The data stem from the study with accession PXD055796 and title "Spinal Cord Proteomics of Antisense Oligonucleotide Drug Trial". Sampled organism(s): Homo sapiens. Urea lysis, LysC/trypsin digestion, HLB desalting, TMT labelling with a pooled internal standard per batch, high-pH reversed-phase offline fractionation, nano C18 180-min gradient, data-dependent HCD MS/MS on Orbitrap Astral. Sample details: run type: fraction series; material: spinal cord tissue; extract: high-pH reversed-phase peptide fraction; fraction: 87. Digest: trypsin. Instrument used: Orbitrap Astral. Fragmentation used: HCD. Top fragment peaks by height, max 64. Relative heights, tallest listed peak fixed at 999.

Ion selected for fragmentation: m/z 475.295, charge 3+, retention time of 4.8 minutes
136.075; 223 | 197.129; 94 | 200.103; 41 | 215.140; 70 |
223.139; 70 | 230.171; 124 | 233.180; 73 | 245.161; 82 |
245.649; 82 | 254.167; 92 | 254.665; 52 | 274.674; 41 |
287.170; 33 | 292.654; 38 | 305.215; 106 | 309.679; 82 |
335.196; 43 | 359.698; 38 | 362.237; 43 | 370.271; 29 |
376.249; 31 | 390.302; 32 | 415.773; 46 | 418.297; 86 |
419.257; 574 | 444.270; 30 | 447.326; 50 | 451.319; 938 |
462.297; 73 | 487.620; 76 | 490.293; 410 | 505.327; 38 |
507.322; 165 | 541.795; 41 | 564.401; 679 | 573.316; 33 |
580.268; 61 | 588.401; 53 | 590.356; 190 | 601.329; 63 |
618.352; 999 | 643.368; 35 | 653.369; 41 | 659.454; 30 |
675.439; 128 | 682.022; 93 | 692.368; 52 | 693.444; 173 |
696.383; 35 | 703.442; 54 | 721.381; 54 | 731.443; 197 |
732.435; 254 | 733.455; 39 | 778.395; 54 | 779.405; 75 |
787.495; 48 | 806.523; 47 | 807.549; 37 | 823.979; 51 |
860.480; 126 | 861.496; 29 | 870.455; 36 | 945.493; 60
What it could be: {"(tmtpro)-NAQLELK(tmtpro)": "high, 99%"}
Molecular formula: C51[13C]14H112N12[15N]4O18
Calculated mass: 1422.8692 Da
Matched intensity: 61%
Bond coverage: 6 of 6
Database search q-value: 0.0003
Taxon: Homo sapiens
Order not shown by the fragments: none
Interpreted peaks: 618.352: b3; 451.319: y1; 564.401: y2; 419.257: b1; 490.293: b2; 731.443: b4; 590.356: a3; 693.444: y3; 675.439: y3-H2O; 860.480: b5; 305.215: intact tag; 462.297: a2; 601.329: b3-NH3; 703.442: a4; 806.523: y4; 200.103: internal-AQ